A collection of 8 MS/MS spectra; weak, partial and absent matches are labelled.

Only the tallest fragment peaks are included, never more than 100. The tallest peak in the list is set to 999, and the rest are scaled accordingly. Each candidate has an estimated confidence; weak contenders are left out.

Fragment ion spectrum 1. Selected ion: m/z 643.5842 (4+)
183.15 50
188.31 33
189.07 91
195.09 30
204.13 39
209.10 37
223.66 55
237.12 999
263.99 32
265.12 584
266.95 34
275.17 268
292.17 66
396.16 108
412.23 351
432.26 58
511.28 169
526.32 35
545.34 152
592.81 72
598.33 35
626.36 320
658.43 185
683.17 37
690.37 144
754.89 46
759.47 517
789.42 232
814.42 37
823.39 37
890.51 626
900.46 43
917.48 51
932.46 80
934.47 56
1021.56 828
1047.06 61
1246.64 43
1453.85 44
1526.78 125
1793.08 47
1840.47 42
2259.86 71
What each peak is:
y2+: 204.13
y3+: 275.17
y4+: 412.23
y6+: 626.36
y7+: 789.42
y8+: 917.48
b2+: 189.07
b6+: 690.37
b8+: 932.46
b14+: 1526.78
y8-NH3+: 900.46
b14-H2O++: 754.89
ID: MGYKPIQNLSGHSLQQYTIHAGK, probability 90%
Mods: none
Elemental formula: C114H179N33O33S
Precursor mass error: +0.5 ppm
Explained intensity: 26%
Bond coverage: 10 of 22

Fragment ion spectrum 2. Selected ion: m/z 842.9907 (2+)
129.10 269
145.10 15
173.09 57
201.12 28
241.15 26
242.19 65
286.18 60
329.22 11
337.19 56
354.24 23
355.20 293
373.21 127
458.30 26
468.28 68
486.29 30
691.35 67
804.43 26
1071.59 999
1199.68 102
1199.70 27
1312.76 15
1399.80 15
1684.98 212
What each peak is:
y6+: 691.35
y7+: 804.43
y10+: 1071.59
y11+: 1199.70
y12+: 1312.76
y13+: 1399.80
b2+: 173.09
b3+: 286.18
b4+: 373.21
b5+: 486.29
b4-H2O+: 355.20
b5-H2O+: 468.28
a2+: 145.10
a5+: 458.30
precursor+: 1684.98
internal IS: 201.12
internal LK: 242.19
internal SLK: 329.22
ID: TAISLKPAVLPNTFGR, probability 90%
Mods: none
Elemental formula: C77H129N21O21
Precursor mass error: -0.2 ppm
Explained intensity: 82%
Bond coverage: 7 of 15

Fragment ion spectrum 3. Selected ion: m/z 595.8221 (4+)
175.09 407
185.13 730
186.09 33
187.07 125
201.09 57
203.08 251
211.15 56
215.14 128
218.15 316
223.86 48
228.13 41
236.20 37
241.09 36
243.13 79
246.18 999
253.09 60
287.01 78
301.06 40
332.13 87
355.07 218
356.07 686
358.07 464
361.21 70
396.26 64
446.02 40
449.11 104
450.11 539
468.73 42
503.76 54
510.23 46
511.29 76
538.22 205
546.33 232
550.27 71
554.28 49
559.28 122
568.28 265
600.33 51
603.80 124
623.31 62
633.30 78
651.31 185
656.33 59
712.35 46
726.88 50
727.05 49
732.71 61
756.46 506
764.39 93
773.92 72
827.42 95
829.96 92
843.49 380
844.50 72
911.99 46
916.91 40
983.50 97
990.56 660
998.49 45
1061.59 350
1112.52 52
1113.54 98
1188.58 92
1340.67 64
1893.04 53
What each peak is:
y2+: 246.18
y3+: 361.21
y5+: 546.33
y7+: 756.46
y8+: 843.49
y9+: 990.56
y10+: 1061.59
y15++: 829.96
y20+++: 732.71
b2+: 185.13
internal PIGK: 396.26
ID: AIEGVDHIIFSHAFSPIGKDVK, probability 90%
Mods: none
Elemental formula: C110H170N28O31
Precursor mass error: +0.3 ppm
Explained intensity: 39%
Bond coverage: 9 of 21

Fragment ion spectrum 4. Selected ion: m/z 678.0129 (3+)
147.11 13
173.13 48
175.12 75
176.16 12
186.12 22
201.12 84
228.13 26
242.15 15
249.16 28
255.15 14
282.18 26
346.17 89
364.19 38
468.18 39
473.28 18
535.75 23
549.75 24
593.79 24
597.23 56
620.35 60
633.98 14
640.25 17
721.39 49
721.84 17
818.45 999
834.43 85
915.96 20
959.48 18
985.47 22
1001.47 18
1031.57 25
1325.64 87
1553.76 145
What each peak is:
y1+: 175.12
y4+: 473.28
y5+: 620.35
y7+: 818.45
y9+: 1031.57
b5+: 468.18
b6+: 597.23
b9+: 1001.47
internal LN: 228.13
internal PTF: 346.17
ID: SAGHDEKYLNVPTFNLAR, probability 90%
Mods: none
Elemental formula: C90H138N26O28
Precursor mass error: -0.3 ppm
Explained intensity: 62%
Bond coverage: 7 of 17

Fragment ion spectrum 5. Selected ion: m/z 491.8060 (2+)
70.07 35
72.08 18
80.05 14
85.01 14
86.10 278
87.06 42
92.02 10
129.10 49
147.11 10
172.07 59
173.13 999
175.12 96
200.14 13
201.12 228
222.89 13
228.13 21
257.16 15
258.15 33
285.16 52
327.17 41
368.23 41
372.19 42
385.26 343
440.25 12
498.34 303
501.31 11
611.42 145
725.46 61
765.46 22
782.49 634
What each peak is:
y1+: 175.12
y3+: 385.26
y4+: 498.34
y5+: 611.42
y6+: 725.46
y7+: 782.49
b2+: 201.12
b3+: 258.15
b4+: 372.19
y3-NH3+: 368.23
y7-NH3+: 765.46
a2+: 173.13
internal GN: 172.07
internal NI-CO: 200.14
internal NI: 228.13
internal LGN: 285.16
Imm-P: 70.07
Imm-L/I: 86.10
Imm-N: 87.06
ID: SLGNIIPLR, probability 99%
Mods: none
Elemental formula: C44H79N13O12
Precursor mass error: +0.3 ppm
Explained intensity: 94%
Bond coverage: 6 of 8

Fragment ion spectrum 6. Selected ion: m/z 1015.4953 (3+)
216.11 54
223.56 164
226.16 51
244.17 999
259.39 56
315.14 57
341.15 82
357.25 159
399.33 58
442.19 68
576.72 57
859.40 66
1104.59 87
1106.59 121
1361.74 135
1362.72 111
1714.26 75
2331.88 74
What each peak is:
y2+: 244.17
y3+: 357.25
y10+: 1104.59
y13+: 1361.74
y2-H2O+: 226.16
internal WQ: 315.14
internal PEN: 341.15
internal TPEN: 442.19
ID: VTPENTSFYIC[Carbamidomethyl]GWQGTVDGALDYLIPK, probability 60%

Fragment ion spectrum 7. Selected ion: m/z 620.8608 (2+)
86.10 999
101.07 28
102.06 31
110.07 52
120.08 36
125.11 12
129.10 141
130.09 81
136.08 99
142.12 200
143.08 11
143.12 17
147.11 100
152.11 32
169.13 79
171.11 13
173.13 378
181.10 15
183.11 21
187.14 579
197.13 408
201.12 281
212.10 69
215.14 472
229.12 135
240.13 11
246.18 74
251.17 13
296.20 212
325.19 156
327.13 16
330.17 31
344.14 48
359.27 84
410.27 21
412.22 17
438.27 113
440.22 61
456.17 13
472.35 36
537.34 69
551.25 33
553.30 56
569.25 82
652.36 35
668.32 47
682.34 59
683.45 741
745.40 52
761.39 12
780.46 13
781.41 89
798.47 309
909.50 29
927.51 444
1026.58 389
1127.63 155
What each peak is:
y1+: 147.11
y2+: 246.18
y3+: 359.27
y4+: 472.35
y6+: 683.45
y7+: 798.47
y8+: 927.51
y9+: 1026.58
y10+: 1127.63
b2+: 215.14
y1-H2O+: 129.10
y1-NH3+: 130.09
y7-H2O+: 780.46
y8-H2O+: 909.50
b2-H2O+: 197.13
b3-H2O+: 296.20
a2+: 187.14
internal TV-CO: 173.13
internal TV-H2O: 183.11
internal TV: 201.12
internal PN: 212.10
internal VE: 229.12
internal PNL: 325.19
internal DPN: 327.13
internal TVE: 330.17
internal VED: 344.14
internal PNLI: 438.27
internal DPNL: 440.22
internal EDPN: 456.17
internal PNLIV: 537.34
Imm-L/I: 86.10
Imm-E: 102.06
ID: ITVEDPNLIVK, probability 99%
Mods: none
Elemental formula: C56H97N13O18
Precursor mass error: -0.3 ppm
Explained intensity: 86%
Bond coverage: 9 of 10

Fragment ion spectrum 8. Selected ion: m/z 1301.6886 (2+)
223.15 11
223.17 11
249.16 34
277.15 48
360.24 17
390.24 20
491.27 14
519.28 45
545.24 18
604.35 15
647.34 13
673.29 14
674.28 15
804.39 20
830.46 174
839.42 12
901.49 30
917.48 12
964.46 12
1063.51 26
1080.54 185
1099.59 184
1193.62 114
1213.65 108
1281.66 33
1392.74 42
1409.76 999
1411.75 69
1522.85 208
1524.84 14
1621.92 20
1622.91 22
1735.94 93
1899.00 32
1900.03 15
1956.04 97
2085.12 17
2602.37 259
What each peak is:
y3+: 360.24
y4+: 491.27
y5+: 604.35
y7+: 830.46
y8+: 901.49
y10+: 1099.59
y11+: 1213.65
y13+: 1409.76
y14+: 1522.85
y15+: 1621.92
y16+: 1735.94
y17+: 1899.00
y18+: 1956.04
b2+: 277.15
b3+: 390.24
b4+: 519.28
b5+: 647.34
b9+: 1080.54
b10+: 1193.62
y13-NH3+: 1392.74
b8-NH3+: 964.46
b9-NH3+: 1063.51
a2+: 249.16
precursor+: 2602.37
ID: YLIEQGYNVIPVNPTAPEIMGRK, probability 99%
Mods: none
Elemental formula: C118H188N30O34S
Precursor mass error: +0.1 ppm
Explained intensity: 91%
Bond coverage: 16 of 22

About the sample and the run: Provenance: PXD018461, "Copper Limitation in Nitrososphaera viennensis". Species: Nitrososphaera viennensis EN76. enzyme=trypsin. MS used: Q Exactive Plus. Fragments with a clear isotope pattern were recalculated as singly charged ions.